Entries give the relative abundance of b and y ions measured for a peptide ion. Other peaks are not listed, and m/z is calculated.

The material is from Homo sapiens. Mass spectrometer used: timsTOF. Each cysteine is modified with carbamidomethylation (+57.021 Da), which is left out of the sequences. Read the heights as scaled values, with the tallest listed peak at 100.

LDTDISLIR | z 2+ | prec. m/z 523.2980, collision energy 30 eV
mz=229.118 RelativeIntensity=48 label=b2
mz=288.203 RelativeIntensity=38 label=y2
mz=330.166 RelativeIntensity=50 label=b3
mz=401.287 RelativeIntensity=38 label=y3
mz=445.193 RelativeIntensity=69 label=b4
mz=488.319 RelativeIntensity=100 label=y4
mz=558.277 RelativeIntensity=24 label=b5
mz=601.403 RelativeIntensity=52 label=y5
mz=645.309 RelativeIntensity=28 label=b6
mz=716.430 RelativeIntensity=80 label=y6
mz=758.393 RelativeIntensity=37 label=b7
mz=817.478 RelativeIntensity=68 label=y7
mz=932.505 RelativeIntensity=60 label=y8

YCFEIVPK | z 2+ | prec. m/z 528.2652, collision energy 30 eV
mz=244.166 RelativeIntensity=46 label=y2
mz=324.101 RelativeIntensity=68 label=b2
mz=343.234 RelativeIntensity=48 label=y3
mz=456.318 RelativeIntensity=43 label=y4
mz=471.170 RelativeIntensity=62 label=b3
mz=585.361 RelativeIntensity=86 label=y5
mz=600.212 RelativeIntensity=100 label=b4
mz=713.296 RelativeIntensity=55 label=b5
mz=732.429 RelativeIntensity=51 label=y6
mz=892.460 RelativeIntensity=32 label=y7

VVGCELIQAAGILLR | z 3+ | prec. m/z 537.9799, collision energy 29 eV
mz=401.287 RelativeIntensity=73 label=y3
mz=571.393 RelativeIntensity=35 label=y5
mz=642.430 RelativeIntensity=31 label=y6
mz=658.323 RelativeIntensity=41 label=b6
mz=713.467 RelativeIntensity=41 label=y7
mz=771.407 RelativeIntensity=31 label=b7
mz=841.525 RelativeIntensity=100 label=y8
mz=899.466 RelativeIntensity=55 label=b8
mz=954.609 RelativeIntensity=40 label=y9
mz=970.503 RelativeIntensity=69 label=b9

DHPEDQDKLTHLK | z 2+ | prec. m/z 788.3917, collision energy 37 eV
mz=253.093 RelativeIntensity=100 label=b2
mz=397.256 RelativeIntensity=47 label=y3
mz=498.303 RelativeIntensity=63 label=y4
mz=594.215 RelativeIntensity=69 label=b5
mz=611.388 RelativeIntensity=50 label=y5
mz=722.274 RelativeIntensity=98 label=b6
mz=739.482 RelativeIntensity=47 label=y6
mz=837.301 RelativeIntensity=77 label=b7
mz=854.509 RelativeIntensity=77 label=y7
mz=1097.595 RelativeIntensity=45 label=y9
mz=1179.528 RelativeIntensity=46 label=b10
mz=1316.587 RelativeIntensity=56 label=b11
mz=1323.690 RelativeIntensity=96 label=y11

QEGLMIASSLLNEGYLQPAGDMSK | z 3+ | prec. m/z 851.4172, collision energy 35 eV
mz=258.108 RelativeIntensity=22 label=b2
mz=315.130 RelativeIntensity=18 label=b3
mz=353.165 RelativeIntensity=29 label=y7++
mz=365.185 RelativeIntensity=21 label=y3
mz=428.214 RelativeIntensity=16 label=b4
mz=480.212 RelativeIntensity=16 label=y4
mz=537.234 RelativeIntensity=14 label=y5
mz=555.268 RelativeIntensity=19 label=y10++
mz=559.254 RelativeIntensity=23 label=b5
mz=583.779 RelativeIntensity=16 label=y11++
mz=608.271 RelativeIntensity=11 label=y6
mz=648.300 RelativeIntensity=20 label=y12++
mz=672.339 RelativeIntensity=11 label=b6
mz=705.322 RelativeIntensity=72 label=y13++
mz=705.324 RelativeIntensity=100 label=y7
mz=743.376 RelativeIntensity=20 label=b7
mz=761.864 RelativeIntensity=18 label=y14++
mz=818.406 RelativeIntensity=9 label=y15++
mz=830.408 RelativeIntensity=12 label=b8
mz=833.382 RelativeIntensity=26 label=y8
mz=861.922 RelativeIntensity=21 label=y16++
mz=917.440 RelativeIntensity=7 label=b9
mz=940.957 RelativeIntensity=16 label=y18++
mz=946.466 RelativeIntensity=12 label=y9
mz=997.499 RelativeIntensity=10 label=y19++
mz=1030.524 RelativeIntensity=7 label=b10
mz=1109.530 RelativeIntensity=7 label=y10
mz=1143.608 RelativeIntensity=29 label=b11
mz=1166.551 RelativeIntensity=5 label=y11
mz=1212.593 RelativeIntensity=5 label=y23++
mz=1257.651 RelativeIntensity=10 label=b12
mz=1295.594 RelativeIntensity=8 label=y12
mz=1386.693 RelativeIntensity=10 label=b13
mz=1409.637 RelativeIntensity=9 label=y13
mz=1443.715 RelativeIntensity=11 label=b14
mz=1606.778 RelativeIntensity=11 label=b15

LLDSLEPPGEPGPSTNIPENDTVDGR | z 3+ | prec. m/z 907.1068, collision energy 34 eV
mz=232.140 RelativeIntensity=32 label=y2
mz=342.202 RelativeIntensity=17 label=b3
mz=347.167 RelativeIntensity=28 label=y3
mz=429.234 RelativeIntensity=28 label=b4
mz=446.236 RelativeIntensity=14 label=y4
mz=501.728 RelativeIntensity=49 label=y9++
mz=542.318 RelativeIntensity=24 label=b5
mz=547.283 RelativeIntensity=14 label=y5
mz=558.270 RelativeIntensity=18 label=y10++
mz=662.310 RelativeIntensity=29 label=y6
mz=665.815 RelativeIntensity=19 label=y12++
mz=671.361 RelativeIntensity=100 label=b6
mz=757.858 RelativeIntensity=31 label=y14++
mz=768.414 RelativeIntensity=33 label=b7
mz=776.353 RelativeIntensity=15 label=y7
mz=786.368 RelativeIntensity=35 label=y15++
mz=834.895 RelativeIntensity=75 label=y16++
mz=865.467 RelativeIntensity=11 label=b8
mz=899.416 RelativeIntensity=22 label=y17++
mz=922.488 RelativeIntensity=15 label=b9
mz=927.927 RelativeIntensity=18 label=y18++
mz=976.453 RelativeIntensity=19 label=y19++
mz=1002.449 RelativeIntensity=40 label=y9
mz=1024.980 RelativeIntensity=71 label=y20++
mz=1051.531 RelativeIntensity=28 label=b10
mz=1089.501 RelativeIntensity=11 label=y21++
mz=1115.533 RelativeIntensity=26 label=y10
mz=1229.576 RelativeIntensity=10 label=y11
mz=1417.655 RelativeIntensity=18 label=y13
mz=1604.780 RelativeIntensity=10 label=b16

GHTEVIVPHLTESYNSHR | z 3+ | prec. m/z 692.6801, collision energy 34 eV
mz=425.178 RelativeIntensity=33 label=b4
mz=524.246 RelativeIntensity=61 label=b5
mz=542.301 RelativeIntensity=56 label=b10++
mz=553.765 RelativeIntensity=51 label=y9++
mz=592.825 RelativeIntensity=64 label=b11++
mz=622.294 RelativeIntensity=82 label=y10++
mz=637.330 RelativeIntensity=24 label=b6
mz=670.821 RelativeIntensity=61 label=y11++
mz=676.316 RelativeIntensity=65 label=y5
mz=720.355 RelativeIntensity=100 label=y12++
mz=736.399 RelativeIntensity=58 label=b7
mz=763.348 RelativeIntensity=52 label=y6
mz=782.394 RelativeIntensity=36 label=b14++
mz=890.952 RelativeIntensity=62 label=y15++
mz=892.391 RelativeIntensity=31 label=y7
mz=941.476 RelativeIntensity=73 label=y16++
mz=993.438 RelativeIntensity=50 label=y8
mz=1106.522 RelativeIntensity=31 label=y9
mz=1243.581 RelativeIntensity=36 label=y10
mz=1340.634 RelativeIntensity=29 label=y11